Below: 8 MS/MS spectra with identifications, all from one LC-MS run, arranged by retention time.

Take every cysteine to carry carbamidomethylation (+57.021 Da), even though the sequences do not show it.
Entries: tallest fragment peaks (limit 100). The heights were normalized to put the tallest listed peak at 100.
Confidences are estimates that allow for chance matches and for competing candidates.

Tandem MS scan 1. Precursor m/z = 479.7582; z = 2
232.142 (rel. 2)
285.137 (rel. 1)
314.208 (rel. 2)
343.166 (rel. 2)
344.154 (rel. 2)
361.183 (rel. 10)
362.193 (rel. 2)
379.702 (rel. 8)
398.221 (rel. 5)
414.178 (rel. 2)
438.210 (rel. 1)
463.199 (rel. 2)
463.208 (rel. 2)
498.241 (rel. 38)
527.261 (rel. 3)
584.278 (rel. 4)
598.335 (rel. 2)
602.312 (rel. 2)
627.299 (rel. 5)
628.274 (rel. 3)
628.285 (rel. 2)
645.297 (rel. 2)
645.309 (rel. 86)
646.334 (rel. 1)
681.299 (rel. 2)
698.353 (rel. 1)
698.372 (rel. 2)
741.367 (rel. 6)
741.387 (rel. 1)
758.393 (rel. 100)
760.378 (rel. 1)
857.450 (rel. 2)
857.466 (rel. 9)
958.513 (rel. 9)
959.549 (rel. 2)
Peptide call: TVLFHEGR
Estimated probability: 99%
PTMs: none
Formula: C43H67N13O12
Theoretical neutral mass: 957.5032 Da
Precursor error: -1.4 ppm
Matched intensity: 90%
Backbone bonds with an ion: 6 of 7
Taxon: Chryseobacterium nematophagum
Annotated peaks: 232.142 is y2+ | 361.183 is y3+ | 498.241 is y4+ | 645.309 is y5+ | 758.393 is y6+ | 379.702 is y6++ | 857.466 is y7+ | 314.208 is b3+ | 598.335 is b5+ | 344.154 is y3-NH3+ | 627.299 is y5-H2O+ | 628.285 is y5-NH3+ | 741.367 is y6-NH3+ | 958.513 is p+ | 285.137 is FH internal | 398.221 is LFH internal | 414.178 is FHE internal | 527.261 is LFHE internal

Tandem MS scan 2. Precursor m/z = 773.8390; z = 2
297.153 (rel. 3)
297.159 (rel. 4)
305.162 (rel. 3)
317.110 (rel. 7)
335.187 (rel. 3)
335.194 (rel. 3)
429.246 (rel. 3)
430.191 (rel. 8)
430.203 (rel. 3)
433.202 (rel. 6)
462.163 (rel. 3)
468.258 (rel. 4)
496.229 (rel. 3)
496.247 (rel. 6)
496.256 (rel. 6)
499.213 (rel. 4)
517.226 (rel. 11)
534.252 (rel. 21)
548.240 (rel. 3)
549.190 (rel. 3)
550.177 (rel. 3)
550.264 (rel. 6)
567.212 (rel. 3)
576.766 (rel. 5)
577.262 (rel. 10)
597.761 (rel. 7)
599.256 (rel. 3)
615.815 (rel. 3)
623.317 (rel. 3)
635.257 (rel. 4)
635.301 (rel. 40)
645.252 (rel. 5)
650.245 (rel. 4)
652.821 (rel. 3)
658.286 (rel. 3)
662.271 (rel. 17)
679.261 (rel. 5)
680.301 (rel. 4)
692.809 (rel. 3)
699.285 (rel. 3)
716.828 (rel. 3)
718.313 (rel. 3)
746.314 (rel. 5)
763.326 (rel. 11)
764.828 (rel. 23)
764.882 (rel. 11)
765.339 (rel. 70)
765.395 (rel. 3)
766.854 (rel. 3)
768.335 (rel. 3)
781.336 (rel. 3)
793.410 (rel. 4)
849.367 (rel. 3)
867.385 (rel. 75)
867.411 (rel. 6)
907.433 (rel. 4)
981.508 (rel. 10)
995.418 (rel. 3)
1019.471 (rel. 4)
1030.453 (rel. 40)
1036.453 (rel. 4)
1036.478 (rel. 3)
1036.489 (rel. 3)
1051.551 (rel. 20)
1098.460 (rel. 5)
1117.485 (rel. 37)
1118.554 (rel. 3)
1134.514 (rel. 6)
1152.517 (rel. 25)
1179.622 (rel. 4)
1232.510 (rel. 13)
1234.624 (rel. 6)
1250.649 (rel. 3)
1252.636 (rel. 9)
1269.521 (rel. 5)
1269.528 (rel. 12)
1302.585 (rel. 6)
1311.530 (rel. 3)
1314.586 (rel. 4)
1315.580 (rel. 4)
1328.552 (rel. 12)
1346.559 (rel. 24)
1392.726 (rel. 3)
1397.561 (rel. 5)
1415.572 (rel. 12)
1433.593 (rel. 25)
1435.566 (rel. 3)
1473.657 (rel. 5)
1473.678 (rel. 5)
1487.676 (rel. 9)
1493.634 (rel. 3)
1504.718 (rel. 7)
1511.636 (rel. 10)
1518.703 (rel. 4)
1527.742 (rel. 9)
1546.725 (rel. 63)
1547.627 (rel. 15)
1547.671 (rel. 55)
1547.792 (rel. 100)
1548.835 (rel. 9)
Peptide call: LSNDSYTMTTEER
Estimated probability: 99%
PTMs: none
Formula: C62H99N17O27S
Theoretical neutral mass: 1545.6617 Da
Precursor error: +1.1 ppm
Matched intensity: 36%
Backbone bonds with an ion: 10 of 12
Taxon: Chryseobacterium nematophagum
Annotated peaks: 433.202 is y3+ | 534.252 is y4+ | 635.301 is y5+ | 867.385 is y7+ | 1030.453 is y8+ | 1117.485 is y9+ | 1232.510 is y10+ | 1346.559 is y11+ | 1433.593 is y12+ | 430.191 is b4+ | 517.226 is b5+ | 781.336 is b7+ | 1328.552 is y11-H2O+ | 1415.572 is y12-H2O+ | 297.153 is b3-H2O+ | 499.213 is b5-H2O+ | 662.271 is b6-H2O+ | 763.326 is b7-H2O+ | 995.418 is b9-H2O+ | 764.828 is p-H2O++ | 317.110 is SND internal

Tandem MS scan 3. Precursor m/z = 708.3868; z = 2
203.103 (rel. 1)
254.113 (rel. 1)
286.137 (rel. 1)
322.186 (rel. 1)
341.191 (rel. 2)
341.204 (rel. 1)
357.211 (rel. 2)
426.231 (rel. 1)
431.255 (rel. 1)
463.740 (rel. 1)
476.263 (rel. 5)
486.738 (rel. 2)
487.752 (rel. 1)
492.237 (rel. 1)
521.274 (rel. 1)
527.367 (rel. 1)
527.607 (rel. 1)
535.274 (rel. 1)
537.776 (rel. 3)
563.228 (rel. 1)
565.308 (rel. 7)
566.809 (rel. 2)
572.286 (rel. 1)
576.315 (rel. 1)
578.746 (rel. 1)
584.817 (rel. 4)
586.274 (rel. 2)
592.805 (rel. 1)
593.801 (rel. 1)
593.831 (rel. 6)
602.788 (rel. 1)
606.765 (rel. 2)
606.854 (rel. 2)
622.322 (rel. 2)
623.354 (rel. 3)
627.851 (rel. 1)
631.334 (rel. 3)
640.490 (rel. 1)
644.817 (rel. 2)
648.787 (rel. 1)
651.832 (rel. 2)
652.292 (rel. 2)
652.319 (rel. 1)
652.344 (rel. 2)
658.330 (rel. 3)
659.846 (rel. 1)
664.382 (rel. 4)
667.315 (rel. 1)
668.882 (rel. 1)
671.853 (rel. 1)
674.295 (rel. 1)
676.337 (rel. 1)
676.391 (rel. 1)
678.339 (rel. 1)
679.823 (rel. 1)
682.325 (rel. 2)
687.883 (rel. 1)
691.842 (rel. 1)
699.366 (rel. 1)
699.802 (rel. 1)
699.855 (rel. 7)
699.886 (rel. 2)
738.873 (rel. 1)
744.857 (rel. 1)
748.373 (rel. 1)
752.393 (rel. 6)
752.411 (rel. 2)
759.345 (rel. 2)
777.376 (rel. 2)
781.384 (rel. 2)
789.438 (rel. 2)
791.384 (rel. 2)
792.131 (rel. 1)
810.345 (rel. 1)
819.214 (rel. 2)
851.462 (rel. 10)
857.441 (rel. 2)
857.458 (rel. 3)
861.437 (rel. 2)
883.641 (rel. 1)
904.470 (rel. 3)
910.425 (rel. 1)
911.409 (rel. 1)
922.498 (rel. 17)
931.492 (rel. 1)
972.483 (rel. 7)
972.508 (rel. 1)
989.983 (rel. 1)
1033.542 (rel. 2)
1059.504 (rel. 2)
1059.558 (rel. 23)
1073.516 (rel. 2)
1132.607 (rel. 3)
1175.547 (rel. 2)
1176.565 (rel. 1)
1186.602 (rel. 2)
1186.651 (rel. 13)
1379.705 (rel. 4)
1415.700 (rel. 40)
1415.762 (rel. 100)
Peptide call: LDKHAVEYAITR
Estimated probability: 99%
PTMs: none
Formula: C63H102N18O19
Theoretical neutral mass: 1414.7569 Da
Precursor error: +1.5 ppm
Matched intensity: 46%
Backbone bonds with an ion: 6 of 11
Taxon: Chryseobacterium nematophagum
Annotated peaks: 623.354 is y5+ | 752.393 is y6+ | 851.462 is y7+ | 426.231 is y7++ | 922.498 is y8+ | 1059.558 is y9+ | 651.832 is y11++ | 357.211 is b3+ | 565.308 is b5+ | 664.382 is b6+ | 521.274 is y9-H2O++ | 476.263 is b4-H2O+ | 1415.762 is p+

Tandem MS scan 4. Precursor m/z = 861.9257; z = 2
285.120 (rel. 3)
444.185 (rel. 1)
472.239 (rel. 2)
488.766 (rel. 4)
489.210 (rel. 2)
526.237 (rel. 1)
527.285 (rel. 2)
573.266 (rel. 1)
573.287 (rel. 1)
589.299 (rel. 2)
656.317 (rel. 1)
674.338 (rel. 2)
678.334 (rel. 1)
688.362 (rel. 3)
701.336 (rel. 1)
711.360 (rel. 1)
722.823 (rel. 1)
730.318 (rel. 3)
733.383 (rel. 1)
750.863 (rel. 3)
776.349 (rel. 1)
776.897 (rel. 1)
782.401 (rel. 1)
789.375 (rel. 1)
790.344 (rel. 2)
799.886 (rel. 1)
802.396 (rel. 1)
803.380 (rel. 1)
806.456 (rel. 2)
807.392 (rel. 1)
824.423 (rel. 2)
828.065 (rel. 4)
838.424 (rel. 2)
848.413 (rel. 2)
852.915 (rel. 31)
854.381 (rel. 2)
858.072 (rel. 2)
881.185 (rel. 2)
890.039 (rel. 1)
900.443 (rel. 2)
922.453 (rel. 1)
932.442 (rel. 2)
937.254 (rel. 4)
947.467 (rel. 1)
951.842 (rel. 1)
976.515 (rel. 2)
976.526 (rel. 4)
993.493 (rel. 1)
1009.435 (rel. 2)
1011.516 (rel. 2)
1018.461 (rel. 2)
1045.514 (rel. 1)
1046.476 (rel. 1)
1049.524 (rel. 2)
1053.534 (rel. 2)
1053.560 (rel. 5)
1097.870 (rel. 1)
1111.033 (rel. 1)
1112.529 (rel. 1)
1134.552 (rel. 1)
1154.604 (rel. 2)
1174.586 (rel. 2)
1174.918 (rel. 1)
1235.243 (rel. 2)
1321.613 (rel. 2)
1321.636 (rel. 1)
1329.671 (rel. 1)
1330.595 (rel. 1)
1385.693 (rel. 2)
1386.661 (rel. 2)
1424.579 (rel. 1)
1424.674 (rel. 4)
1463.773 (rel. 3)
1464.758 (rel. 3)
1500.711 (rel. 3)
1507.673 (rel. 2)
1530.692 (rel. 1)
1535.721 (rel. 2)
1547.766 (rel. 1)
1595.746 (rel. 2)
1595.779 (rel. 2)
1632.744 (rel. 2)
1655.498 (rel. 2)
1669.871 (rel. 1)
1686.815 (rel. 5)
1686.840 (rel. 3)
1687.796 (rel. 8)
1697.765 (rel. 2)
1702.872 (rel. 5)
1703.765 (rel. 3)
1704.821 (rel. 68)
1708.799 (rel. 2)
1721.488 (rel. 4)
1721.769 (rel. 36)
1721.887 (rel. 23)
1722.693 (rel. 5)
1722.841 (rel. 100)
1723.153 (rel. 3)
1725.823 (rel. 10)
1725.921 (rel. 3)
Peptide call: QGINQHLEDVNVDNK
Estimated probability: 90%
PTMs: none
Formula: C71H115N23O27
Theoretical neutral mass: 1721.8333 Da
Precursor error: +2.1 ppm
Matched intensity: 33%
Backbone bonds with an ion: 7 of 14
Annotated peaks: 589.299 is y5+ | 688.362 is y6+ | 803.380 is y7+ | 932.442 is y8+ | 1045.514 is y9+ | 1424.674 is y12+ | 678.334 is b6+ | 1134.552 is b10+ | 674.338 is b12++ | 789.375 is y14-NH3++ | 1018.461 is b9-NH3+ | 1329.671 is b12-H2O+ | 852.915 is p-H2O++ | 1722.841 is p+

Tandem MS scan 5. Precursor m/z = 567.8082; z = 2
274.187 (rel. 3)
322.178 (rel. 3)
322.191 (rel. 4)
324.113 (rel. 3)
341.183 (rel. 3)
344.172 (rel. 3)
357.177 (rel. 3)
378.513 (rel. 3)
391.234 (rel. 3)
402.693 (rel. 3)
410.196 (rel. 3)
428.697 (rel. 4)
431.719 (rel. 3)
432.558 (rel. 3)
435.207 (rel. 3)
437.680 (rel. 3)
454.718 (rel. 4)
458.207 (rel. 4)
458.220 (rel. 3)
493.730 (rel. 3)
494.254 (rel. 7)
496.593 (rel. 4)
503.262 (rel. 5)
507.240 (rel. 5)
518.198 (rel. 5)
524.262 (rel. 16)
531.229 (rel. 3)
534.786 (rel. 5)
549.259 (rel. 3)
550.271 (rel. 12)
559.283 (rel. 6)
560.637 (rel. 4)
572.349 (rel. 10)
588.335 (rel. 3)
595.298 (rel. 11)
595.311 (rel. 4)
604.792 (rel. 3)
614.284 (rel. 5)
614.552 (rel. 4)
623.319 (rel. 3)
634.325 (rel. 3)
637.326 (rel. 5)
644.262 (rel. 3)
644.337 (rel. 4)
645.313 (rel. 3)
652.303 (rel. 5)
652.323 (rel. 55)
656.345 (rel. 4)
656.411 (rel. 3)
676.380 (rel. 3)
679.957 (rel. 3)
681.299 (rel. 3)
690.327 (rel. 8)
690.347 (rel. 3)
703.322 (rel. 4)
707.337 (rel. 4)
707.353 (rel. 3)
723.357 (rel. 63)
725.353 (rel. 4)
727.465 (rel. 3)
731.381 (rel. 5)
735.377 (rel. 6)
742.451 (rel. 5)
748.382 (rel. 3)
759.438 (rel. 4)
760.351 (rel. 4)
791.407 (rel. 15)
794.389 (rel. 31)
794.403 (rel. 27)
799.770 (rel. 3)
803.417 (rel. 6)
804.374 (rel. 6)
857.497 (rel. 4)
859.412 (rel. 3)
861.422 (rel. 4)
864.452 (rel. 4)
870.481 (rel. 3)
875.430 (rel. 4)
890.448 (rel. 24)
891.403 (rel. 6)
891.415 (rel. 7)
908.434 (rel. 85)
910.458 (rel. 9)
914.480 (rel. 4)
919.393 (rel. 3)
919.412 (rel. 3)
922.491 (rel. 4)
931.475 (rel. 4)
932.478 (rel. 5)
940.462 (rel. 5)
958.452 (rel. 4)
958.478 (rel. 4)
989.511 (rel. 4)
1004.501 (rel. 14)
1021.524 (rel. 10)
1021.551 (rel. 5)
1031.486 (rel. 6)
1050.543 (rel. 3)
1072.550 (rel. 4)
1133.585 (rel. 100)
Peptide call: ILNAAGAYWR
Estimated probability: 99%
PTMs: none
Formula: C53H79N15O13
Theoretical neutral mass: 1133.5982 Da
Precursor error: +3.2 ppm
Matched intensity: 38%
Backbone bonds with an ion: 7 of 9
Taxon: Chryseobacterium nematophagum
Annotated peaks: 524.262 is y3+ | 595.298 is y4+ | 652.323 is y5+ | 723.357 is y6+ | 794.389 is y7+ | 908.434 is y8+ | 454.718 is y8++ | 1021.524 is y9+ | 344.172 is y2-NH3+ | 507.240 is y3-NH3+ | 891.415 is y8-NH3+ | 1004.501 is y9-NH3+ | 559.283 is p-NH3++

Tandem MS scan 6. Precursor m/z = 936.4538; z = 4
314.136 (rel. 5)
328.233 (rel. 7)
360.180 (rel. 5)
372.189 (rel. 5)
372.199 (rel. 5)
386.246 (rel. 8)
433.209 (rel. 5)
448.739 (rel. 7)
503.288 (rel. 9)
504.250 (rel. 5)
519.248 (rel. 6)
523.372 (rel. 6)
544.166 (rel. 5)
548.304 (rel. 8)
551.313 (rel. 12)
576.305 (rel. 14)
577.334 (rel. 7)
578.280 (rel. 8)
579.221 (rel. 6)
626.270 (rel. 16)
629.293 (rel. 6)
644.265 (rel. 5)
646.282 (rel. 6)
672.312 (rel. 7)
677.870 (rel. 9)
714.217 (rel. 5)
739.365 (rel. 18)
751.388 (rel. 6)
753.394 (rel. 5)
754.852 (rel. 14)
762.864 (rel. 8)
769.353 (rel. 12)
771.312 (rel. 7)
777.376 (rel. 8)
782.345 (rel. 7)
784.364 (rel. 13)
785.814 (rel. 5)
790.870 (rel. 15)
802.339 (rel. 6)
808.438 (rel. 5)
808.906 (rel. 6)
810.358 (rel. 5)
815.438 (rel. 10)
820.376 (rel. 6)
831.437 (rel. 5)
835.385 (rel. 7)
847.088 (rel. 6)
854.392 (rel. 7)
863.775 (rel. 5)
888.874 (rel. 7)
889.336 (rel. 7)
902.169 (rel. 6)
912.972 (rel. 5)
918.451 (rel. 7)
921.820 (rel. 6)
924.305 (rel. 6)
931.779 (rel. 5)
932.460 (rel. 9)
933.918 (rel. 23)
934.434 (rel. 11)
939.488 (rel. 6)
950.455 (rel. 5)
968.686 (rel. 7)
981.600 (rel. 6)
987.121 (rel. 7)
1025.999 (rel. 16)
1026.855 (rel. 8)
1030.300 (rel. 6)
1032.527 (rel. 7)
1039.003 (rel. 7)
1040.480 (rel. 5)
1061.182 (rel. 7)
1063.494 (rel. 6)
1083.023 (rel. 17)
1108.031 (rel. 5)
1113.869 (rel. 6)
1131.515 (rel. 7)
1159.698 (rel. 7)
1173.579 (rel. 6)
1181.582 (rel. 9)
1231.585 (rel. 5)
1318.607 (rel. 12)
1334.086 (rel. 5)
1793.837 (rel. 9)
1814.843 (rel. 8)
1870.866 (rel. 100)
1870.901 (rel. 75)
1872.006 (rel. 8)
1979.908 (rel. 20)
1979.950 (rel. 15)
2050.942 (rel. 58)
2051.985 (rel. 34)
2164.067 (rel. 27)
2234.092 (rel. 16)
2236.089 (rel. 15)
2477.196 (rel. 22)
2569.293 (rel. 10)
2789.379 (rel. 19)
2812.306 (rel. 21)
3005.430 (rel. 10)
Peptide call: LADIYYANNDLNQAIAIYDKNEDATDYTLYQK
Estimated probability: 90%
PTMs: none
Formula: C167H248N40O58
Theoretical neutral mass: 3741.7686 Da
Precursor error: +4.7 ppm
Matched intensity: 21%
Backbone bonds with an ion: 9 of 31
Taxon: Chryseobacterium nematophagum
Annotated peaks: 551.313 is y4+ | 815.438 is y6+ | 933.918 is y15++ | 1979.908 is y16+ | 2050.942 is y17+ | 1025.999 is y17++ | 2164.067 is y18+ | 2477.196 is y21+ | 576.305 is b5+ | 739.365 is b6+ | 1173.579 is y20-NH3++ | 548.304 is a5+ | 372.189 is KNE internal

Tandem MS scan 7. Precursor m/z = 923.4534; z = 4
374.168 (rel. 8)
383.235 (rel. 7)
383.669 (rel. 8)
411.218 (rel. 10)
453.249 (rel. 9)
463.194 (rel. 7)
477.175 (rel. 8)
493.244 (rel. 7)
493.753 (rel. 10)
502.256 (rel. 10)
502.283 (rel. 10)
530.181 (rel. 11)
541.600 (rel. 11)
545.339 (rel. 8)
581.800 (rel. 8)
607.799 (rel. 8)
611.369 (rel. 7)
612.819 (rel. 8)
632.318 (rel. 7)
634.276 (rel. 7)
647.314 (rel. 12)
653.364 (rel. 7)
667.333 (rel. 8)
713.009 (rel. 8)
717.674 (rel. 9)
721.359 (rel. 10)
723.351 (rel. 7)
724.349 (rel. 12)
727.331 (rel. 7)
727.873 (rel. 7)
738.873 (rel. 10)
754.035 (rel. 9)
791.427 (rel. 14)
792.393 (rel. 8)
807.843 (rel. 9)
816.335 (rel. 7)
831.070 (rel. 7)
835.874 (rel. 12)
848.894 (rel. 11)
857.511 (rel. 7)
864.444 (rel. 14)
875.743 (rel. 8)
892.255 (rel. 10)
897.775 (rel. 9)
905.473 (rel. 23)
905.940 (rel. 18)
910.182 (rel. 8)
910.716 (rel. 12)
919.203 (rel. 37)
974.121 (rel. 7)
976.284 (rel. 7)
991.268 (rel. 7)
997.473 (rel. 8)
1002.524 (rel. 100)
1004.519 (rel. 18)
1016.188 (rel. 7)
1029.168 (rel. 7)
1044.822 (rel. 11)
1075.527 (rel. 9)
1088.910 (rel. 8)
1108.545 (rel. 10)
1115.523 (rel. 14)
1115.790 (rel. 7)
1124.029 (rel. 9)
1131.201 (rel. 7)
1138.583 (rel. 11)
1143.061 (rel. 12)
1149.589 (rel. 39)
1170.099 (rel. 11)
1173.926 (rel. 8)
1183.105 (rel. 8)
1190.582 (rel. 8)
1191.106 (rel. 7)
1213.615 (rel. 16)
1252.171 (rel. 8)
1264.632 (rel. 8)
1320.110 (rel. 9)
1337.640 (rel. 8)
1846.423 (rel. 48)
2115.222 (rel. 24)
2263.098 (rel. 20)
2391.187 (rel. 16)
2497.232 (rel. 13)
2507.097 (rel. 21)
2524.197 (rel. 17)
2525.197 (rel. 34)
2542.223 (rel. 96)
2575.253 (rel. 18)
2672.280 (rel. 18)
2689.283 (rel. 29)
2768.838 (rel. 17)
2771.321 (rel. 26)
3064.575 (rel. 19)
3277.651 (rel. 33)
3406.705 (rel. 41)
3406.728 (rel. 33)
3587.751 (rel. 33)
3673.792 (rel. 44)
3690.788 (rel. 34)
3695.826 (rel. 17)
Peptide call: NGNEDVTQEIIDAKNEHFLIFNFPNSDISLTR
Estimated probability: 90%
PTMs: none
Formula: C162H248N44O55
Theoretical neutral mass: 3689.7962 Da
Precursor error: -3.2 ppm
Matched intensity: 34%
Backbone bonds with an ion: 9 of 31
Taxon: Chryseobacterium nematophagum
Annotated peaks: 791.427 is y7+ | 905.473 is y8+ | 1002.524 is y9+ | 1149.589 is y10+ | 632.318 is y11++ | 864.444 is y22+++ | 1173.926 is y30+++ | 530.181 is b5+ | 723.351 is b19+++ | 2542.223 is b22+ | 2689.283 is b23+ | 493.244 is y9-NH3++ | 1075.527 is b19-H2O++ | 2263.098 is b20-H2O+ | 2524.197 is b22-H2O+ | 2525.197 is b22-NH3+ | 2672.280 is b23-NH3+ | 919.203 is p-NH3++++ | 3690.788 is p+

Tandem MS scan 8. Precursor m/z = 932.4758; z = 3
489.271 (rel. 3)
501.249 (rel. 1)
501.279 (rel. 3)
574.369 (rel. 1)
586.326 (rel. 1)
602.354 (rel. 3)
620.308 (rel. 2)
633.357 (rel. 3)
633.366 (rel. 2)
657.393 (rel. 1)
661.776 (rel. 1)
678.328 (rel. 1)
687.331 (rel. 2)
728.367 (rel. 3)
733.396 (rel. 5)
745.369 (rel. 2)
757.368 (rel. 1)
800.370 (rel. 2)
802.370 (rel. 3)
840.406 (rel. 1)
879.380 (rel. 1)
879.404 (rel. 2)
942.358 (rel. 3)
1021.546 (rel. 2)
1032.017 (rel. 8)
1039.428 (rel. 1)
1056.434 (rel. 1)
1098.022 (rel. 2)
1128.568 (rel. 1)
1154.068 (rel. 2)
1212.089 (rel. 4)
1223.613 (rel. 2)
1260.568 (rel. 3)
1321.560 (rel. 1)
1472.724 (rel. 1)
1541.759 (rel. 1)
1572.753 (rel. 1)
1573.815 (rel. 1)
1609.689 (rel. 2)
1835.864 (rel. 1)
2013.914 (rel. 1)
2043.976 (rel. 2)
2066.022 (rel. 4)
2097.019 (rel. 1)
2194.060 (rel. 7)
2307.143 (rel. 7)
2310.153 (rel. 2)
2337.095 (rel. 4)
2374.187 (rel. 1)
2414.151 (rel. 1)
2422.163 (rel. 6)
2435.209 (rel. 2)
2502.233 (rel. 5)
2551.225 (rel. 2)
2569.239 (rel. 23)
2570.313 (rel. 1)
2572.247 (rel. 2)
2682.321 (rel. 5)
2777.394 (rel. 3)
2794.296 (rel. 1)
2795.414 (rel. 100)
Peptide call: LLFDLMPQLKEEDMAEMKPIEFK
Estimated probability: 90%
PTMs: none
Formula: C127H203N27O37S3
Theoretical neutral mass: 2794.3995 Da
Precursor error: +2.2 ppm
Matched intensity: 70%
Backbone bonds with an ion: 10 of 22
Annotated peaks: 633.357 is y5+ | 1021.546 is y8+ | 1223.613 is y10+ | 1032.017 is y17++ | 2194.060 is y18+ | 2307.143 is y19+ | 1154.068 is y19++ | 2422.163 is y20+ | 2569.239 is y21+ | 2682.321 is y22+ | 489.271 is b4+ | 602.354 is b5+ | 733.396 is b6+ | 2502.233 is b21+ | 2551.225 is y21-H2O+ | 2795.414 is p+
Likely co-fragmented peptide: NMVTGAAQMDGAILVCAATDGPM(ox)PQTR (3+), giving 501.279 is y4+ | 745.369 is y6+ | 1260.568 is b13+ | 1472.724 is b15+

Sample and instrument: The sample derives from Chryseobacterium nematophagum. The sample: material: culture supernatant (secreted proteins); time: overnight culture; extract: TCA precipitation. For digestion, trypsin was used. Instrument | timsTOF HT.